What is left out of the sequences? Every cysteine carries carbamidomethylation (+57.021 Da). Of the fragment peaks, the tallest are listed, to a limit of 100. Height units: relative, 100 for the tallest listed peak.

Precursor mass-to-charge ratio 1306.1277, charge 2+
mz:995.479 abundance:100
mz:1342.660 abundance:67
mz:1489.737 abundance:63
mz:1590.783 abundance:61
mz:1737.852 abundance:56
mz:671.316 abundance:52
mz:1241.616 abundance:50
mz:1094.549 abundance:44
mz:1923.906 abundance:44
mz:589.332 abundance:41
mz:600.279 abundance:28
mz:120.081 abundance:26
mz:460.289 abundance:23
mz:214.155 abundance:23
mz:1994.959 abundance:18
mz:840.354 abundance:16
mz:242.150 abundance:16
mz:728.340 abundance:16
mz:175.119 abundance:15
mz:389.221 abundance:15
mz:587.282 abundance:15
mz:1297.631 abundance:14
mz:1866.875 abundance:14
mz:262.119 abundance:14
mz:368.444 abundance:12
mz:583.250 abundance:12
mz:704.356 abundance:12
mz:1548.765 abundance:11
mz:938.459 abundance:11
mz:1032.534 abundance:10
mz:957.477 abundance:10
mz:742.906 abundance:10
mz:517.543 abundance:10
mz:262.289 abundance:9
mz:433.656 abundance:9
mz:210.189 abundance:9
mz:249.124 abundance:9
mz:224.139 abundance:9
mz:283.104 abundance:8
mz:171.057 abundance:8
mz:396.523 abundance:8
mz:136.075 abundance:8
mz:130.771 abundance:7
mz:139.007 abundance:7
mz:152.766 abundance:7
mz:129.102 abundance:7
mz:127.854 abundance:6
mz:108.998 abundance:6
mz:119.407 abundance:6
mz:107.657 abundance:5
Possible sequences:
- QLFNNAGEFTFTFVGSFDEATIR | 99%
Modified residues: none | Chemical formula: C120H171N29O37 | Error: +0.7 ppm | Bonds covered: 17 of 22 | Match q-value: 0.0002 | Precursor neutral mass: 2610.241 Da
Fragment annotation: 175.119 = y1, 460.289 = y4, 589.332 = y5, 704.356 = y6, 938.459 = y8, 995.479 = y9, 1094.549 = y10, 1241.616 = y11, 1342.660 = y12, 1489.737 = y13, 1590.783 = y14, 1737.852 = y15, 1866.875 = y16, 1923.906 = y17, 1994.959 = y18, 242.150 = b2, 389.221 = b3, 224.139 = b2-H2O, 600.279 = b5-NH3, 671.316 = b6-NH3, 728.340 = b7-NH3, 214.155 = a2, 249.124 = int FT, 262.119 = int FN, 120.081 = imm(F)

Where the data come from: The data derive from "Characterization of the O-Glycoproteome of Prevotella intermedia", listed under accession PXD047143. Sampled organism(s): Prevotella intermedia ATCC 25611 = DSM 20706. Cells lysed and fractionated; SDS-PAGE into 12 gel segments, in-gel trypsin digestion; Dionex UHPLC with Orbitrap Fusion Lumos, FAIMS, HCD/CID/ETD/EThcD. Conditions of this sample: strain: ATCC 25611. The protease here was trypsin. The data come from Orbitrap Fusion Lumos.